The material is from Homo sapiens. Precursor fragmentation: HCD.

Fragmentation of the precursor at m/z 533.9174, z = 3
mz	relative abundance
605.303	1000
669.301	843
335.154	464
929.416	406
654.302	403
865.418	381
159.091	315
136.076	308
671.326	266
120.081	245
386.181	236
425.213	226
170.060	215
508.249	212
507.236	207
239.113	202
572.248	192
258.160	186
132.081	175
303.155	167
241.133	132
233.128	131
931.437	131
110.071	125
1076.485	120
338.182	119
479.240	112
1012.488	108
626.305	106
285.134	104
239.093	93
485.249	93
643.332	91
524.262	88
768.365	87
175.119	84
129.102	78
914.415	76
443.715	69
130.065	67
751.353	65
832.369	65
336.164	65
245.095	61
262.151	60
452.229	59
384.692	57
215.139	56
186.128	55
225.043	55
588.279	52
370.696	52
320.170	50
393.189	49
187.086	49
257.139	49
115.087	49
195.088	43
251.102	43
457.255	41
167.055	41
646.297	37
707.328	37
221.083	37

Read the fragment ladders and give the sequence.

The precursor appears at m/z 533.9174 with charge 3+; its neutral mass is 1598.730 Da.

y series, read from the C-terminus, starting from water plus a proton (19.018):
y1 175.119: +156.101 = R
y2 262.151: +87.032 = S
y3 425.213: +163.062 = Y
y4 572.248: +147.035 = M(+15.99)
y5 669.301: +97.053 = P
y6 832.369: +163.068 = Y
y7 929.416: +97.047 = P
y8 1076.485: +147.069 = F
Delta mass, final y ion to intact peptide (MH+): 523.25 = residues left unassigned

b ladder (N-terminus first), start = proton (1.007):
b ion 524.262: +523.255 = residues left unassigned
b ion 671.326: +147.064 = F
b ion 931.437: +260.111 = a gap that could be L/I + M(+15.99), or P + Y

Partial sequence: (523.255 Da)FPYPM(+15.99)YSR.

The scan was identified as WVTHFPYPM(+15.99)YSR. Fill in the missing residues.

WVTH accounts for the 523.255 gap (calc. 523.254).
The whole peptide comes to 1598.734 Da, against 1598.730 measured.

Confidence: 99%
Peaks accounted for: 175.12 is y1; 262.15 is y2; 425.21 is y3; 572.25 is y4; 669.30 is y5; 335.15 is y5++; 832.37 is y6; 929.42 is y7; 1076.49 is y8; 707.33 is y11++; 524.26 is b4; 671.33 is b5; 336.16 is b5++; 384.69 is b6++; 931.44 is b7; 588.28 is b9++; 508.25 is y4-CH4SO; 605.30 is y5-CH4SO; 303.16 is y5-CH4SO++; 768.37 is y6-CH4SO; 865.42 is y7-CH4SO; 1012.49 is y8-CH4SO; 258.16 is a2; 643.33 is a5; 239.11 is TH internal; 245.10 is PM(+15.99) internal; 251.10 is YS internal; 257.14 is HF-CO internal; 285.13 is HF internal; 320.17 is VTH-H2O internal; 338.18 is VTH internal; 386.18 is THF internal; 485.25 is VTHF internal; 110.07 is imm H; 120.08 is imm F; 136.08 is imm Y; 159.09 is imm W